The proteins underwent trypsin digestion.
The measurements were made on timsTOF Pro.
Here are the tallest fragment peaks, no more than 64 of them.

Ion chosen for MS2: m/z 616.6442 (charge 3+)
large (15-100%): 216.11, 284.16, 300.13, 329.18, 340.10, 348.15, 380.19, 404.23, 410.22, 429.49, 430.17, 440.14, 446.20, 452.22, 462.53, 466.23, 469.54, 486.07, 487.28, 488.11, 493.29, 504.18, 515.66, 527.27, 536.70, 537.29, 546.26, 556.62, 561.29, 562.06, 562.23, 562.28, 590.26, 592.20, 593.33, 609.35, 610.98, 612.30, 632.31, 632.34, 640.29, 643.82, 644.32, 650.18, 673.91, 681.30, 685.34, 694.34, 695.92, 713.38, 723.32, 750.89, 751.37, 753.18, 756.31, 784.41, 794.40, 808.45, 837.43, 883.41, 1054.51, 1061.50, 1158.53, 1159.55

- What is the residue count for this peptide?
  It has 16 residues.

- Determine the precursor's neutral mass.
  That works out to 1846.911 Da: (m/z − 1.00728) × 3.

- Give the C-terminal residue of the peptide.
  Residue: lysine (K).

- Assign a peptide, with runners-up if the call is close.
  YPSLTKPEGQDLDWAK (confidence 99%)

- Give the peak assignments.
  b3 = 348.15; y3 = 404.23; b5 = 562.28; y5 = 632.34; y11++ = 643.82; y11++ 13C = 644.32; y12-H2O++ = 685.34; y12++ = 694.34; y13++ = 750.89; y14++ = 794.40; y9 = 1061.50; y10 = 1158.53

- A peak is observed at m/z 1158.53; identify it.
  mz=1158.53; ion=y10; description=the last 10 residues (PEGQDLDWAK), charge 1+

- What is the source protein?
  Plastin-3 (A0A8K9V2I6, Oncorhynchus mykiss), residues 376 to 391; number of other genes with the same peptide: 10.